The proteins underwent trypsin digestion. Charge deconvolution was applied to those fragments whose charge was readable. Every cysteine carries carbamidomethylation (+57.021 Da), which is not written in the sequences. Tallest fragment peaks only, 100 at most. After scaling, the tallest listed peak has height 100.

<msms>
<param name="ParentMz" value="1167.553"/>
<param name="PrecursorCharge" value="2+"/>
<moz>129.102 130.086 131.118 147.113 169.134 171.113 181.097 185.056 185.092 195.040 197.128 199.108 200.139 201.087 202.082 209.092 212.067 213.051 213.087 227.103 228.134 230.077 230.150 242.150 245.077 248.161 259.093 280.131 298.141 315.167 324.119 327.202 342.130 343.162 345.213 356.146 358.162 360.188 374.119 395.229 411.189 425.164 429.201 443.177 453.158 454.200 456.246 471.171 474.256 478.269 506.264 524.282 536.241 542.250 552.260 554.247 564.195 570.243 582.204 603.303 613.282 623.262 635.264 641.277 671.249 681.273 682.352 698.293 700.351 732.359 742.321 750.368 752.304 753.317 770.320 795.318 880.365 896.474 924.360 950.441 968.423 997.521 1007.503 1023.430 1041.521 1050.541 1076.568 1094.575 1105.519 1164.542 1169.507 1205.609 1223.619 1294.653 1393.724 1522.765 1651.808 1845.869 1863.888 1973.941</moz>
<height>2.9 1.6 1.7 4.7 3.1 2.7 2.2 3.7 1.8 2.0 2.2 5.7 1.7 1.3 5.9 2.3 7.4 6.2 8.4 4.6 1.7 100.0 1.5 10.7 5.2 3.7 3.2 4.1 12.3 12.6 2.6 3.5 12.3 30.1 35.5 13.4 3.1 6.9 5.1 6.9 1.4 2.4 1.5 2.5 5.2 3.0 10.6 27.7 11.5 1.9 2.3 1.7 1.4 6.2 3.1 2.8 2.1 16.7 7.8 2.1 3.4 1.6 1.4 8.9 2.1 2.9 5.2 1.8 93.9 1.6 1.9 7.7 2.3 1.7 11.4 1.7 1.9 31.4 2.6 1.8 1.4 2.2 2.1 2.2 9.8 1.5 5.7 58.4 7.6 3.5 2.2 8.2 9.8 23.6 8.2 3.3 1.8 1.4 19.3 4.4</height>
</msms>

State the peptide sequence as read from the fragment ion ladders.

In neutral form, the 2+ precursor at m/z 1167.553 has a mass of 2333.091 Da.

For the y series, read from the C-terminus and start from water plus a proton (19.018):
y1 147.113: +128.095 = K
y2 248.161: +101.048 = T
y3 345.213: +97.052 = P
y4 474.256: +129.043 = E
y5 603.303: +129.047 = E
y6 700.351: +97.048 = P
y8 896.474: +196.123 = a gap consistent with P + V
y9 997.521: +101.047 = T
y10 1094.575: +97.054 = P
y11 1223.619: +129.044 = E
y12 1294.653: +71.034 = A
y13 1393.724: +99.071 = V
y14 1522.765: +129.041 = E
y15 1651.808: +129.043 = E
y17 1863.888: +212.080 = a gap consistent with D + P
Whole peptide (MH+) minus the last y ion: 470.21 = residues left unassigned

Start at 1.007 (a proton) and follow the b series from the N-terminus:
b2 230.077: +229.070 = a gap consistent with D + N
b3 343.162: +113.085 = L/I

Joining the ladders at b 343.162 and y 1863.888: 128.06 = Q

So far the sequence reads [229.070]LQ[212.080]EEVAEPT[196.123]PEEPTK, with masses in place of the unread parts. I and L are not distinguished.

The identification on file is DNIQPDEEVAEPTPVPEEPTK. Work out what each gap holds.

The gap of 229.070 is DN, calculated 229.070.
The gap of 212.080 is PD, calculated 212.080.
The gap of 196.123 is PV, calculated 196.121.
Total: 2333.091 Da calculated, 2333.091 Da from the precursor.

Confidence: 0.99
Peak assignments:
* 129.10 = y1-H2O
* 130.09 = y1-NH3
* 147.11 = y1
* 169.13 = internal PV-CO
* 171.11 = internal VA
* 181.10 = internal PT-H2O
* 185.09 = internal PD-CO
* 197.13 = internal PV
* 199.11 = internal PT
* 200.14 = internal NI-CO
* 201.09 = internal AE
* 202.08 = a2
* 209.09 = internal EP-H2O
* 212.07 = b2-H2O
* 213.05 = b2-NH3
* 213.09 = internal PD
* 227.10 = internal EP
* 228.13 = internal NI
* 230.08 = b2
* 230.15 = y2-H2O
* 242.15 = internal IQ
* 245.08 = internal DE
* 248.16 = y2
* 259.09 = internal EE
* 280.13 = internal AEP-H2O
* 298.14 = internal AEP
* 315.17 = a3
* 324.12 = internal PDE-H2O
* 327.20 = y3-H2O
* 342.13 = internal PDE
* 343.16 = b3
* 345.21 = y3
* 356.15 = internal PEE
* 358.16 = internal EEV
* 374.12 = internal DEE
* 395.23 = internal PTPV
* 429.20 = internal EEVA
* 456.25 = y4-H2O
* 471.17 = internal PDEE
* 474.26 = y4
* 554.25 = internal PEEPT
* 570.24 = internal PDEEV
* 603.30 = y5
* 641.28 = internal PDEEVA
* 700.35 = y6
* 795.32 = b7-NH3
* 896.47 = y8
* 924.36 = b8-NH3
* 997.52 = y9
* 1023.43 = b9-NH3
* 1076.57 = y10-H2O
* 1094.58 = y10
* 1205.61 = y11-H2O
* 1223.62 = y11
* 1294.65 = y12
* 1393.72 = y13
* 1522.77 = y14
* 1651.81 = y15
* 1845.87 = y17-H2O
* 1863.89 = y17
* 1973.94 = y18-H2O